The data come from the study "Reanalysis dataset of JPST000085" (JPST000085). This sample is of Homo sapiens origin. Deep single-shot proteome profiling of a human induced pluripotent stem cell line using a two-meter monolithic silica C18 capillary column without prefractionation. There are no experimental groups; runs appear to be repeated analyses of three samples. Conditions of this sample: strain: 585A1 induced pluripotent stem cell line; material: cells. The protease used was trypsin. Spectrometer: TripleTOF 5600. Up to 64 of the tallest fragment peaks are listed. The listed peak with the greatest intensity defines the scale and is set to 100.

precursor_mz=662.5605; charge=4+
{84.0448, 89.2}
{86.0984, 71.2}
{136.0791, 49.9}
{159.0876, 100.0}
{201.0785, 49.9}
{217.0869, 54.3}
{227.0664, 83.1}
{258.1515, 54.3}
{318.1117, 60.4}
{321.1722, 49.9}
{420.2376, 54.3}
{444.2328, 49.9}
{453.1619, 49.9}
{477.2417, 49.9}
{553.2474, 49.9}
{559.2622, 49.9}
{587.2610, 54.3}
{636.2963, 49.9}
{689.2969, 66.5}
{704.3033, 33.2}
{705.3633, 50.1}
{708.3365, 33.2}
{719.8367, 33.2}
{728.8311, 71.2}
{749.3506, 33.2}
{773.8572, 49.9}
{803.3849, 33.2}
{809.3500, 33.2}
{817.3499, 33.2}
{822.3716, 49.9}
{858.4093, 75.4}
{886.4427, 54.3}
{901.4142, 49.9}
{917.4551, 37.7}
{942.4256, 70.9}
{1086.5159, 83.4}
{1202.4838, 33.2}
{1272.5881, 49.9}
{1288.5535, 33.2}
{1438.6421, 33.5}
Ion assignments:
mz,ion
321.1722,y3
420.2376,y4
1086.5159,y10
1272.5881,y11
728.8311,y13^2
858.4093,b7
1438.6421,y13-H2O
719.8367,y13-H2O^2
84.0448,imm. E-H2O
86.0984,imm. L/I
Leading candidate: EVLNDTWVSFPSWSEDSTFVSSK
Estimated probability: 90%
Also possible: none
Formula: C120H171N27O41
Monoisotopic mass: 2646.2126 Da
Explained intensity: 29%
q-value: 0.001
Source protein: Paired amphipathic helix protein Sin3a (SIN3A, Q96ST3)
Position in protein: 579-601
Taxon: Homo sapiens
Neutral mass: 2646.213 Da
Order not fixed by the main ion series: E1-W7, V8-F10, P11-S12, S14-F19, S21-K23